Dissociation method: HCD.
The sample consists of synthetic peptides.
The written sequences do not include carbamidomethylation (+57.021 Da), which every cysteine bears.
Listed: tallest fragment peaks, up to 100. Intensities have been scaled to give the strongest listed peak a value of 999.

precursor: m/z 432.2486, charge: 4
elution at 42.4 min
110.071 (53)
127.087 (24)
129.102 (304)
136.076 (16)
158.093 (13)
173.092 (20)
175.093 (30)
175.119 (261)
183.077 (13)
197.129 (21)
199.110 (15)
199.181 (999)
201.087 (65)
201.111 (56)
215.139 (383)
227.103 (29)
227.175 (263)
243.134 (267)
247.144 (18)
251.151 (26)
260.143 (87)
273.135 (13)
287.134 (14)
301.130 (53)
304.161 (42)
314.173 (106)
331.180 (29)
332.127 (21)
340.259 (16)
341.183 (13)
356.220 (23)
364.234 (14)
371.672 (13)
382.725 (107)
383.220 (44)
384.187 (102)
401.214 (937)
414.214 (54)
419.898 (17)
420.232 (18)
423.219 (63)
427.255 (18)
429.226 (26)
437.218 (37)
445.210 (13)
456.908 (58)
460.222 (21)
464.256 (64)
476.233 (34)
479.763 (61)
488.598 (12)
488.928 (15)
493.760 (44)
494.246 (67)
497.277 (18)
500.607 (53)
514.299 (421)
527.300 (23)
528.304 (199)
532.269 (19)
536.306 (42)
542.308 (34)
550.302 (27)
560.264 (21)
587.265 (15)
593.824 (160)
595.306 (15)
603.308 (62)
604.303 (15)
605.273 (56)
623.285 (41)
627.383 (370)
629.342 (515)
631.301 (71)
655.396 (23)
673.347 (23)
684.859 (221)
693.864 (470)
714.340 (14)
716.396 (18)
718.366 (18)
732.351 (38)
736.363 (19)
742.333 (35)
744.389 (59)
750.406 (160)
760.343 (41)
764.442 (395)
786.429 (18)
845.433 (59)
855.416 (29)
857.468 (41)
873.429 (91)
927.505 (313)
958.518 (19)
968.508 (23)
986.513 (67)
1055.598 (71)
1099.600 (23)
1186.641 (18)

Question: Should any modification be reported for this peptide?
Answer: None.

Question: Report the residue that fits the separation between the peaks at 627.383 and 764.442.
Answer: Between the peaks lies a gap of 137.059, matching histidine (H), for which the residue mass is 137.059.

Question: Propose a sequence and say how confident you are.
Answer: LILEAMKYHLLPER (0.99)

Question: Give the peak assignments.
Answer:
199.181,a2
401.214,y3
629.342,y10++
693.864,y11++
514.299,y4
764.442,y6
215.139,internal LE-CO
627.383,y5
927.505,y7
243.134,internal LE
227.175,b2
175.119,y1
684.859,y11-H2O++
528.304,y8++
593.824,y9++
750.406,y12++
382.725,y6++
314.173,internal LEA
384.187,y3-NH3
260.143,internal MK
1055.598,y8
494.246,internal AMKY
201.087,internal EA
464.256,y7++
201.111,y3++
414.214,internal YHL
110.071,immonium H
500.607,y12+++
301.130,internal YH
304.161,y2
542.308,internal KYHL
331.180,internal AMK
227.103,internal PE
550.302,b9++
429.226,internal KYH
251.151,internal HL
356.220,internal ILE
527.300,internal YHLL
1099.600,b9
560.264,internal MKYH
332.127,internal EAM
460.222,internal EAMK
173.092,internal EA-CO
497.277,y4-NH3
427.255,internal ILEA
420.232,y10+++ isotope
1186.641,y9
419.898,y10+++
136.076,immonium Y
340.259,b3
364.234,internal HLL
287.134,y2-NH3
183.077,internal EA-H2O
158.093,y1-NH3
445.210,internal LEAM
273.135,internal YH-CO